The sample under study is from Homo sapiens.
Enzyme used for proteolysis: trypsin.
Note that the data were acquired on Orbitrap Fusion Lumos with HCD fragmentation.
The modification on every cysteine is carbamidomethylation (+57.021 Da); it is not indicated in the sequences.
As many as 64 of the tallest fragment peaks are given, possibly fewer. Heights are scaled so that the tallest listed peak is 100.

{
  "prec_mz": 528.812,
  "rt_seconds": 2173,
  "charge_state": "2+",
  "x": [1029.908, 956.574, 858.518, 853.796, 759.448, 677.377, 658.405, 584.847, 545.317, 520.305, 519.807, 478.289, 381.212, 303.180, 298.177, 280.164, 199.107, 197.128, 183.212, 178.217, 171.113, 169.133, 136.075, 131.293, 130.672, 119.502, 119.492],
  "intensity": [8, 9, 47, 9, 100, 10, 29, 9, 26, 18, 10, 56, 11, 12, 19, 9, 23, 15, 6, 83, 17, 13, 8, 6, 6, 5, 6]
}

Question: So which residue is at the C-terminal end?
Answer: Arginine, R.

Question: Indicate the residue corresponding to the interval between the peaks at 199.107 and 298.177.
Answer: The step is 99.070; valine (V) has residue mass 99.068 and matches it.

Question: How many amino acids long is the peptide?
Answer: 8 residues long.

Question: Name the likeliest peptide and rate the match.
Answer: TPVTLK(gg)QR 0.99

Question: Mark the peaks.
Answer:
169.133	int PV-CO
171.113	a2
197.128	int PV
199.107	b2
280.164	b3-H2O
298.177	b3
303.180	y2
381.212	b4-H2O
478.289	y7^2+
519.807	p-H2O^2+
520.305	p-NH3^2+
545.317	y3
658.405	y4
759.448	y5
858.518	y6

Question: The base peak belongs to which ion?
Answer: That peak, m/z 759.448, is y5: the last 5 residues (TLKQR), charge 1+.

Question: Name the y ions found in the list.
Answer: y2, y3, y4, y5, y6 and y7.